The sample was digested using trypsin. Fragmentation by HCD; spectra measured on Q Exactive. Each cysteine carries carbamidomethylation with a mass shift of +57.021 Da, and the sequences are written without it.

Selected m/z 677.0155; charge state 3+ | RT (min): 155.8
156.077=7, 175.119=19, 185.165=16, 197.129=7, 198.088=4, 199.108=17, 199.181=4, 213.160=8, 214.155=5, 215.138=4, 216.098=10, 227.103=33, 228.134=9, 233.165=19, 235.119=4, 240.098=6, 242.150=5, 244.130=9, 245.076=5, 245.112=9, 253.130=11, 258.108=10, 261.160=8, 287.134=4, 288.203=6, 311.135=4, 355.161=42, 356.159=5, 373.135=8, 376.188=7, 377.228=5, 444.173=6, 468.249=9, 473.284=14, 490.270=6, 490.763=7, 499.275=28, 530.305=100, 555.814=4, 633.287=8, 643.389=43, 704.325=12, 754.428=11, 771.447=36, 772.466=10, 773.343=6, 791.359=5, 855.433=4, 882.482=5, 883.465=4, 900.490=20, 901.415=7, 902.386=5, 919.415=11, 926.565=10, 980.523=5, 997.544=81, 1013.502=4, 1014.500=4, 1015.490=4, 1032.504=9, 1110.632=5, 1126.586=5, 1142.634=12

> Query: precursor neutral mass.
2028.025 Da, i.e. (m/z − 1.00728) × 3.

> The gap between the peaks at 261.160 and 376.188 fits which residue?
That is a gap of 115.028, so it matches aspartate (D) (residue mass 115.027).

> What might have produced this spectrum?
1) FLDEQASQLPEQLGGQIR (prob. 0.99)

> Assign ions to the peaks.
175.12 [y1], 198.09 [int. SQ-H2O], 199.11 [int. PE-CO], 214.16 [int. QL-CO], 216.10 [int. SQ], 227.10 [int. PE], 228.13 [int. LGG], 233.17 [a2], 240.10 [int. EQ-H2O], 242.15 [int. QL], 245.08 [int. DE], 258.11 [int. EQ], 261.16 [b2], 287.13 [int. QAS], 288.20 [y2], 355.16 [int. PEQ], 373.14 [int. DEQ], 376.19 [b3], 444.17 [int. DEQA], 468.25 [int. QLPE], 473.28 [y4], 490.27 [y9-H2O^2], 490.76 [y9-NH3^2], 499.28 [y9^2], 530.31 [y5], 555.81 [y10^2], 633.29 [b5], 643.39 [y6], 704.33 [b6], 754.43 [y7-NH3], 771.45 [y7], 773.34 [b7-H2O], 791.36 [b7], 882.48 [y8-H2O], 883.47 [y8-NH3], 900.49 [y8], 902.39 [b8-NH3], 919.42 [b8], 980.52 [y9-NH3], 997.54 [y9], 1032.50 [b9], 1110.63 [y10]

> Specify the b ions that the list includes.
b2, b3, b5, b6, b7, b8 and b9.

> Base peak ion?
The peak at m/z 530.305 comes from y5, that is, the last 5 residues (GGQIR), charge 1+.